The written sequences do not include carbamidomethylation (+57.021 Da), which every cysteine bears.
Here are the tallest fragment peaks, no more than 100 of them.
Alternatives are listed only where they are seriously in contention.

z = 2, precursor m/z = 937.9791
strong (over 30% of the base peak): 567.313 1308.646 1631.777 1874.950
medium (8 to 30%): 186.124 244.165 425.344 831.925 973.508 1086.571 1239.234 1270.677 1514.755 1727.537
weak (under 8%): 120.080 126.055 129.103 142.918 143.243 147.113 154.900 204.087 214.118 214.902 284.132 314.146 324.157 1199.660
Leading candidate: NVFDEAILAALEPPEPK + a sodium ion in place of a proton (+21.982 Da) (site open)
P(correct): 90%
Other contenders: none in contention
Precursor neutral mass: 1873.944 Da
Annotation:
  120.080 immonium F
  129.103 y1-H2O
  147.113 y1
  186.124 a2
  214.118 b2
  244.165 y2
  324.157 PPE internal
  567.313 y5
  973.508 b9
  1086.571 y10
  1199.660 y11
  1270.677 y12
  1308.646 b12
  1514.755 y14
  1631.777 b15
  1874.950 prec

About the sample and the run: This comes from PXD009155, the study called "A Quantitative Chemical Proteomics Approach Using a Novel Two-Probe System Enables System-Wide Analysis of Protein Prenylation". Organisms in this study: Homo sapiens and Mus musculus. Cells labelled with YnF/YnGG; lysates clicked to AzRB capture reagent, NeutrAvidin enrichment, on-bead reduction, alkylation and trypsin digestion, stage-tip cleanup; whole proteome by chloroform-methanol precipitation and in-solution digestion; LC-MS/MS on Q Exactive. Cleavage enzyme: trypsin. Note that the instrument was Q Exactive.